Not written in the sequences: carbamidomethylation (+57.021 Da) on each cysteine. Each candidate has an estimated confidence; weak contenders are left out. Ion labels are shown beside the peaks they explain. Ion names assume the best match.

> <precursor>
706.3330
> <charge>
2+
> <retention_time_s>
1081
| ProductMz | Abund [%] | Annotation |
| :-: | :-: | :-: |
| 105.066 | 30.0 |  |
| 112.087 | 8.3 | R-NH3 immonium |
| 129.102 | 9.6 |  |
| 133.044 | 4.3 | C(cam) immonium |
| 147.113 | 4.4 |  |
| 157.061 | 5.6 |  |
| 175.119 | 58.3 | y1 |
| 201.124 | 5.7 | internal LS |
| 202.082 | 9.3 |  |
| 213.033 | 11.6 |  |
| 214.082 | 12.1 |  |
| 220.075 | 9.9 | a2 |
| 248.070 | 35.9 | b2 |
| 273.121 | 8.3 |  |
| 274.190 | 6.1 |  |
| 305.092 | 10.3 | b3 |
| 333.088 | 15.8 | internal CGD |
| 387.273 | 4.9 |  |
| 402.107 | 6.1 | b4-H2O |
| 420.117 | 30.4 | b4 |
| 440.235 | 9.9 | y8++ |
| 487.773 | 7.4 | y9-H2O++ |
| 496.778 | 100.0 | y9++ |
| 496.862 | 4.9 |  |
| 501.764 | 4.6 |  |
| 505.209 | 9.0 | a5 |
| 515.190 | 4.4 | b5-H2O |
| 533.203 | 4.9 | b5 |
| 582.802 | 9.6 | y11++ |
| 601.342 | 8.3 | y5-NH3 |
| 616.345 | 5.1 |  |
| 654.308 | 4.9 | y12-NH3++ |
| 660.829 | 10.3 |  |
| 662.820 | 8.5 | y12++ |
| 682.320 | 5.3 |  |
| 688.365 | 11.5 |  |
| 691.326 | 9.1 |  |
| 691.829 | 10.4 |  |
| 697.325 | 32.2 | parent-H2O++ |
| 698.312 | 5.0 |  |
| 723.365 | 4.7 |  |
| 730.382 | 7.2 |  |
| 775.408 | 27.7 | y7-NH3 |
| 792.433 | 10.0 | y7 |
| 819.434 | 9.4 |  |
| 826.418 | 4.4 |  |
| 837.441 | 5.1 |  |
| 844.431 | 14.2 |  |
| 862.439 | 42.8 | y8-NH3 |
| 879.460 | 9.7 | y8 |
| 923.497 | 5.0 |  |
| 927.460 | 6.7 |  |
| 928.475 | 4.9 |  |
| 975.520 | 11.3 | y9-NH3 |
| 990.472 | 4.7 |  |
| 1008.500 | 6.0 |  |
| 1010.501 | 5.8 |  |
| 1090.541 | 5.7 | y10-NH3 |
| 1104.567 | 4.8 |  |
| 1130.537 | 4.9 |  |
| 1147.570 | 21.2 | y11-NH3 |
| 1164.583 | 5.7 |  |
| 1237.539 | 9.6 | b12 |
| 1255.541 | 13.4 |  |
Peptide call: SCGDLSSSSSLRR (prob. 99%)
Modified residues: only the fixed ones
Elemental formula: C53H94N20O23S
Error: -0.5 ppm
Explained intensity: 66%
Bond coverage: 7 of 12
Order not fixed by the main ion series: S7-R12

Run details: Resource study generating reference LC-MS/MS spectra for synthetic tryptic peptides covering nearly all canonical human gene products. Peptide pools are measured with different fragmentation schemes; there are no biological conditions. The sample: run type: standard. Ion dissociation was performed by HCD. The sample consists of synthetic peptides.